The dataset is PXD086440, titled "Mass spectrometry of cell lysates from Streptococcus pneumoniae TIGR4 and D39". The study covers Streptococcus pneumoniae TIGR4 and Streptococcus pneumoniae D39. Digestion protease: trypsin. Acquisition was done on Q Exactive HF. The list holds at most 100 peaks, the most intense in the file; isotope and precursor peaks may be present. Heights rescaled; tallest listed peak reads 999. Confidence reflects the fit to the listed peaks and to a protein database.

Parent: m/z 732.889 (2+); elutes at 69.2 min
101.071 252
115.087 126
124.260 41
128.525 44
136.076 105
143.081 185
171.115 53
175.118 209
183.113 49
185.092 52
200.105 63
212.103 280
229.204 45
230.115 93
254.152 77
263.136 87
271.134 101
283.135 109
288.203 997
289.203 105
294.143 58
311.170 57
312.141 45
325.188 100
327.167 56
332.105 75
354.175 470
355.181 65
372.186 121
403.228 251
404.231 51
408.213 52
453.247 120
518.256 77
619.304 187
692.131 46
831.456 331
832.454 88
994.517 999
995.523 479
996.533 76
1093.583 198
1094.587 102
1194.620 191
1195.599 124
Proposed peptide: AAQTVYVLTDDLR
P(correct): 99%
Cleavages seen: 9 of 12; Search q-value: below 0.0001; Protein: ATP-cone domain-containing protein (SPD_0680, A0A0H2ZMP4); Location: 25-37; Taxon: Streptococcus pneumoniae; Observed mass: 1463.763 Da; Order taken from the database: Q3-T4, V7-L8
Assigned peaks:
| m/z | ion |
|---|---|
| 101.07 | immonium Q |
| 115.09 | a2 |
| 136.08 | immonium Y |
| 143.08 | b2 |
| 175.12 | y1 |
| 212.10 | int QT-18 |
| 230.12 | int QT |
| 263.14 | int VY |
| 288.20 | y2 |
| 289.20 | y2 M+1 |
| 354.18 | b4-18 |
| 355.18 | b4-18 M+1 |
| 372.19 | b4 |
| 403.23 | y3 |
| 404.23 | y3 M+1 |
| 453.25 | b5-18 |
| 518.26 | y4 |
| 619.30 | y5 |
| 831.46 | y7 |
| 832.45 | y7 M+1 |
| 994.52 | y8 |
| 995.52 | y8 M+1 |
| 996.53 | y8 M+2 |
| 1093.58 | y9 |
| 1094.59 | y9 M+1 |